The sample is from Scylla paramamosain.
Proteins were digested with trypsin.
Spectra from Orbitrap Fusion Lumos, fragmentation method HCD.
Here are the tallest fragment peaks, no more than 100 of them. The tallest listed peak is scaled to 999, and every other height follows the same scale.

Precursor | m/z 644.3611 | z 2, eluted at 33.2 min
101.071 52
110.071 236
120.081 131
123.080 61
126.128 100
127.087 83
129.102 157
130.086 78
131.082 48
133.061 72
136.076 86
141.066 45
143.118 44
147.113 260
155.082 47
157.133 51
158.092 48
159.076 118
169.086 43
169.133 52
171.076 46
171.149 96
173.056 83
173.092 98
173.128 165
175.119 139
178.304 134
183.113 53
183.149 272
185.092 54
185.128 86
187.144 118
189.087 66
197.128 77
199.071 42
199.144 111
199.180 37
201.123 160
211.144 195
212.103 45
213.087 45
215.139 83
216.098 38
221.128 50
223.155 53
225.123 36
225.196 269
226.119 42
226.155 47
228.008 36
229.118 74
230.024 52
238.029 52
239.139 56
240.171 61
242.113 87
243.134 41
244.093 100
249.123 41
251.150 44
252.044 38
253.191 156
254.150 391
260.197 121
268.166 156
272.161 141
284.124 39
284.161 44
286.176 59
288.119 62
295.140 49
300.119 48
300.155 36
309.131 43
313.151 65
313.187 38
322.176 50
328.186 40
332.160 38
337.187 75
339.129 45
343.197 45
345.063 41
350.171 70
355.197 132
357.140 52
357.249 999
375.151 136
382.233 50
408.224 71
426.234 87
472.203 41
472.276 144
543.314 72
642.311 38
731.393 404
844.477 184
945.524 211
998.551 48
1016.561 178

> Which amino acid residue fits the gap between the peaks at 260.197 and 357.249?
Delta = 97.052; match: proline (P) (residue mass 97.053).

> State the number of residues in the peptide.
Length: 13 residues.

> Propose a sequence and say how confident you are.
ASIATISTADPIK, 0.99

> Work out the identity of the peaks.
y_1 = 147.113 | y_2 = 260.197 | y_3 = 357.249 | y_4 = 472.276 | y_5 = 543.314 | y_7 = 731.393 | y_8 = 844.477 | y_9 = 945.524 | y_10 = 1016.561 | b_2 = 159.076 | b_3 = 272.161 | b_4 = 343.197 | y_1-H2O = 129.102 | y_1-NH3 = 130.086 | y_10-H2O = 998.551 | b_2-H2O = 141.066 | b_3-H2O = 254.150 | b_5-H2O = 426.234 | a_2 = 131.082 | int IAT-H2O = 268.166 | int ADP = 284.124 | int IAT = 286.176 | int TAD = 288.119 | int STAD = 375.151

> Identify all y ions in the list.
y1, y2, y3, y4, y5, y7, y8, y9 and y10.

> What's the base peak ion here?
Assignment for m/z 357.249: y_3, i.e. the last 3 residues (PIK), charge 1+.